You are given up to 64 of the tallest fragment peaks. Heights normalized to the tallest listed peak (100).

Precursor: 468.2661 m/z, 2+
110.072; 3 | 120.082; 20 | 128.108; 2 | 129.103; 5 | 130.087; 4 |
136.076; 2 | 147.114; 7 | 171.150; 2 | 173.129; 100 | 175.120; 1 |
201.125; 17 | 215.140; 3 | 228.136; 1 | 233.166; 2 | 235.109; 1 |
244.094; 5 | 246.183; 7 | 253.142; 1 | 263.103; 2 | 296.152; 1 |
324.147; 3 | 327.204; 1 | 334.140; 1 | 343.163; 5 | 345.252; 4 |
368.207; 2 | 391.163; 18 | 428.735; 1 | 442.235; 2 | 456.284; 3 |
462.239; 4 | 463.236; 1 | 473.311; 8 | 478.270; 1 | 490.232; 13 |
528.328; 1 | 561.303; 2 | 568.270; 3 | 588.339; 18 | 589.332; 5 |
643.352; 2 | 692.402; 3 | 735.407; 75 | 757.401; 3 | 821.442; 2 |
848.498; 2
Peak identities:
  147.114 y1 +K
  246.183 y2 +V
  345.252 y3 +V
  473.311 y4 +Q
  588.339 y5 +D
  735.407 y6 +F
  368.207 y6²⁺
  848.498 y7 +L
  201.125 b2 +SL
  129.103 y1-H2O
  130.087 y1-NH3
  456.284 y4-NH3
  173.129 a2
  228.136 int(QV)
  235.109 int(FD-CO)
  244.094 int(DQ)
  263.103 int(FD)
  327.204 int(QVV)
  343.163 int(DQV)
  391.163 int(FDQ)
  442.235 int(DQVV)
  490.232 int(FDQV)
  120.082 Imm-F
Peptide matches: {"SLFDQVVK": "confident"}
Modified residues: none
Elemental formula: C43H70N10O13
Bonds covered: 7 of 7
From protein: ATP-sensitive inward rectifier potassium channel 10 (KCNJ10, P78508)
Location: 328-335
Order not fixed by the main ion series: none

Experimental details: The origin of the sample is Homo sapiens. Fragmented by HCD.